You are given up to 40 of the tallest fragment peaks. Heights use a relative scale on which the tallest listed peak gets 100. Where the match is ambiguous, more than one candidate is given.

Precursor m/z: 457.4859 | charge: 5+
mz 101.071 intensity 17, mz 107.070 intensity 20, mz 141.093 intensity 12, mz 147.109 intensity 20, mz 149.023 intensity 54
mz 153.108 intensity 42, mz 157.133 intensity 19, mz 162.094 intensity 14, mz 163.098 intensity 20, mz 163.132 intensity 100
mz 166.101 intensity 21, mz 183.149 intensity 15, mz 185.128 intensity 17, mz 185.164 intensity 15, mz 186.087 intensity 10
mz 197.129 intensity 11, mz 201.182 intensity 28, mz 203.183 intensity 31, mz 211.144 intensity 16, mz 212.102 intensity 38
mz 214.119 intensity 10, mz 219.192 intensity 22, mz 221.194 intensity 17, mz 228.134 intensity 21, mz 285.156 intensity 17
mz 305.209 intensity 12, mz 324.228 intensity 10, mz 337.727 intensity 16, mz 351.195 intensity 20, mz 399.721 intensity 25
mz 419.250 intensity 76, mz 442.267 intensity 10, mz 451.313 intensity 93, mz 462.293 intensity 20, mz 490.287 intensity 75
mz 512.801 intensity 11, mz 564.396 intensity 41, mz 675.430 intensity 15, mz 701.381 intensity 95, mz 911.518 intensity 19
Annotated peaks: 701.381 b4+ | 451.313 y1+ | 419.250 b1+ | 490.287 b2+ | 564.396 y2+ | 462.293 a2+ | 911.518 b6+ | 101.071 imm. Q | 675.430 y3-NH3+ | 305.209 cleaved tag
Ranked matches:
* [iTRAQ8plex]-NAPNPLLANVAIVQIK[iTRAQ8plex], 90%
Precursor mass error: -0.2 ppm | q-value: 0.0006 | Organism: Trichinella pseudospiralis

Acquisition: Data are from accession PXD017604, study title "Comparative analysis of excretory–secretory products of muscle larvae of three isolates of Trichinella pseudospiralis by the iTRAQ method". The sample was obtained from Trichinella pseudospiralis. Conditions of this sample: material: excretory-secretory products of muscle larvae; time: muscle larva stage; isolates mixed: USA, Australia, Russia (2 channels each). The enzyme used for digestion was trypsin. The instrument in this experiment was Q Exactive.